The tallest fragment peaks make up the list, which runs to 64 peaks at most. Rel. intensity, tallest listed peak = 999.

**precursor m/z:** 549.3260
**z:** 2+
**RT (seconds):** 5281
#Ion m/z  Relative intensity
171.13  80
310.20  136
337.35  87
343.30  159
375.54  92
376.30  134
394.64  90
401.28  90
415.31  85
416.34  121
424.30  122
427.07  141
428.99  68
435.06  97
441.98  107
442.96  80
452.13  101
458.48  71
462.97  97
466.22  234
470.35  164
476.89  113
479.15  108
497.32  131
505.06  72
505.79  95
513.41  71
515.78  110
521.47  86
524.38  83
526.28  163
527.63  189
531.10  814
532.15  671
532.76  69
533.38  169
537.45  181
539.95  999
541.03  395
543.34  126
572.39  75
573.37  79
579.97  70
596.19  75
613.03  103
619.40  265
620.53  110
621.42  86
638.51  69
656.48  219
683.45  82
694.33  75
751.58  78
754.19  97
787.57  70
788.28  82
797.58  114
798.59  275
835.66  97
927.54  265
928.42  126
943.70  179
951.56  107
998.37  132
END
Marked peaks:
415.31,y3
543.34,y4
656.48,y5
798.59,y7
927.54,y8
171.13,b2
683.45,b7
943.70,b9
638.51,y5-H2O
424.30,b5-H2O
343.30,a4
539.95,p-H2O++
928.42,y8 M+1
ID: VAEAALQIFK[Label:13C(6)15N(2)] - near certain
PTMs: a heavy SILAC label on K10; Chemical formula: C45[13C]6H84N10[15N]2O14; Share of listed intensity explained: 28%; Cleavages seen: 6 of 9; Organism: Mus musculus; Neutral mass: 1096.637 Da

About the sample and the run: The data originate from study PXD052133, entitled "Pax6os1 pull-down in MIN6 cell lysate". The sample is from Mus musculus. Recorded for this sample: strain: MIN6; material: cell lysate; treatment: RNA pull-down; bait: Pax6os1 (heavy) mixed with Slc16a1 3' UTR control (light). The proteins were cleaved with trypsin. MS/MS on Orbitrap Fusion, fragmentation by CID. Low-resolution MS/MS; allow 0.5 m/z on fragment masses.